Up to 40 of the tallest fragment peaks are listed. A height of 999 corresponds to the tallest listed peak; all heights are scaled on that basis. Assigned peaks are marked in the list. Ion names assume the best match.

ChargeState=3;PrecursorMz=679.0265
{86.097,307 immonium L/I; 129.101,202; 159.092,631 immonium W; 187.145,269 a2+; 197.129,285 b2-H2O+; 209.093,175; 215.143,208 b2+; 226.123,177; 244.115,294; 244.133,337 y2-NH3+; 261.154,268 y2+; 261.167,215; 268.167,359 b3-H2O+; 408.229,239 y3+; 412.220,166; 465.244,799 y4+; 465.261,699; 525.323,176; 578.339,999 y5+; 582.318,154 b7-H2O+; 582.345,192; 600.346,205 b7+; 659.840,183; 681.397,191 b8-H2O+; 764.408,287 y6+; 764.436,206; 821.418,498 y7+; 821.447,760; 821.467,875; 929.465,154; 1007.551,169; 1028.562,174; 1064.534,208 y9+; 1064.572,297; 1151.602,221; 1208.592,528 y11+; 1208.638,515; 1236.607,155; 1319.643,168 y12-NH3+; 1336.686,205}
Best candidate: LTAASVGVQGSGWGWLGFNK 99%
Modified residues: none
Monoisotopic mass: 2034.0323 Da
Bonds covered: 10 of 19
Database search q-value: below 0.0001
Neutral mass: 2034.058 Da
Residues whose order the peaks leave open: L1-T2, A3-G7, V8-Q9, G10-S11, G12-W13, N19-K20

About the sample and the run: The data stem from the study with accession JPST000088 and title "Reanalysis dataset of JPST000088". The origin of the sample is Homo sapiens. Proteins were digested with trypsin. Instrument of acquisition: TripleTOF 5600.